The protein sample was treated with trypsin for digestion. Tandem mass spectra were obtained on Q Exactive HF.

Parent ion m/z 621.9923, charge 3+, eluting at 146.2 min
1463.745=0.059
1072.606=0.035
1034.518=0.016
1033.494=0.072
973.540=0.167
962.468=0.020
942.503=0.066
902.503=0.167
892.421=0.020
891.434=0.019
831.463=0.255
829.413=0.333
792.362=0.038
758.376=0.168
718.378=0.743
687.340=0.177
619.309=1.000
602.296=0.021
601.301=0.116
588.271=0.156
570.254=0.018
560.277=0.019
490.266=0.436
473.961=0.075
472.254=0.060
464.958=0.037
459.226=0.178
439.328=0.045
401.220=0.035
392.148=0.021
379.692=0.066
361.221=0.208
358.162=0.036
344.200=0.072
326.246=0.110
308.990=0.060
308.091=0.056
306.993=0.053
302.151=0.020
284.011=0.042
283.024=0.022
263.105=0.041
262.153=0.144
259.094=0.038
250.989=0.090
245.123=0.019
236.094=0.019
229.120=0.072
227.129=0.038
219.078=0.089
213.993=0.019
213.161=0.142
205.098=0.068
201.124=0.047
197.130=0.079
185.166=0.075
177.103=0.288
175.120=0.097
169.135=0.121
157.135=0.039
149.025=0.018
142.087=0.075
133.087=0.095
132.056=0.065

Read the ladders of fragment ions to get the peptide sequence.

The precursor at m/z 621.9923, charge 3+, has a neutral mass of 1862.955 Da.

y ladder (C-terminus first), start = water + proton (19.018):
y1 175.120: +156.102 = R
y2 262.153: +87.033 = S
y3 361.221: +99.068 = V
y4 490.266: +129.045 = E
y5 619.309: +129.043 = E
y6 718.378: +99.069 = V
y7 831.463: +113.085 = L/I
y8 902.503: +71.040 = A
y9 973.540: +71.037 = A
y10 1072.606: +99.066 = V
y(n) 1463.745: +391.139 = residues not identified by this step
From the final y ion to the whole peptide (MH+): 400.22 = residues not identified by this step

Take a proton (1.007) as the start and read the b series from the N-terminus:
b2 205.098: +204.091 = a gap that could be F + G
b3 302.151: +97.053 = P
b4 401.220: +99.069 = V
b(n) 792.362: +391.142 = residues not identified by this step
b(n) 891.434: +99.072 = V
b(n) 962.468: +71.034 = A

Sequence with mass gaps: <204.091>PV<391.142>VAALVEEVSR. Leu and Ile weigh the same, so both are written L.

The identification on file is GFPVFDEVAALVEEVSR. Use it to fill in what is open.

The gap of 204.091 is GF, calculated 204.090.
The gap of 391.142 is FDE, calculated 391.138.
Total: 1862.941 Da calculated, 1862.955 Da from the precursor.

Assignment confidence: almost certain
Fragment matches: internal PV-CO at 169.135; y1 at 175.120; a2 at 177.103; internal LV-CO at 185.166; internal PV at 197.130; internal EV-CO at 201.124; b2 at 205.098; internal LV at 213.161; internal EV at 229.120; y2-NH3 at 245.123; internal EE at 259.094; y2 at 262.153; internal FD at 263.105; b3 at 302.151; internal FPV at 344.200; internal VEE at 358.162; y3 at 361.221; internal FDE at 392.148; b4 at 401.220; internal PVFD at 459.226; y4-H2O at 472.254; y4 at 490.266; internal PVFDE at 588.271; y5-H2O at 601.301; y5 at 619.309; internal PVFDEV at 687.340; y6 at 718.378; b7 at 792.362; y7 at 831.463; b8 at 891.434; y8 at 902.503; b9 at 962.468; y9 at 973.540; y10 at 1072.606; y13 at 1463.745